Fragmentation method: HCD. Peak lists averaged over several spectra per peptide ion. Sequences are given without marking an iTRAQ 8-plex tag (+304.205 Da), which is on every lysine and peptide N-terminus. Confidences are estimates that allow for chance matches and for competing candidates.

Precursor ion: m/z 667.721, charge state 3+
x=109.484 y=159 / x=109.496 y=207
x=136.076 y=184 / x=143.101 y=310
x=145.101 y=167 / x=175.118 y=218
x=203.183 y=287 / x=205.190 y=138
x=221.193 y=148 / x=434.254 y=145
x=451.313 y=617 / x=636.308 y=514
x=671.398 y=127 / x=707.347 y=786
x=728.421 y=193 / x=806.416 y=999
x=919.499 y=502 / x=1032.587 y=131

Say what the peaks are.
y1 +K: 451.313
y3 +GY: 671.398
y4 +G: 728.421
b1 +E: 434.254
b3 +SD: 636.308
b4 +A: 707.347
b5 +V: 806.416
b6 +L: 919.499
b7 +L: 1032.587
imm(Y): 136.076

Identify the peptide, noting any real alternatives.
{"ESDAVLLGAIGGYK": "99%"}

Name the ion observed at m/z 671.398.
m/z 671.398: y3, the last 3 residues (GYK), charge 1+.

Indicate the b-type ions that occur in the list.
b1, b3, b4, b5, b6 and b7.

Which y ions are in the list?
y1, y3 and y4.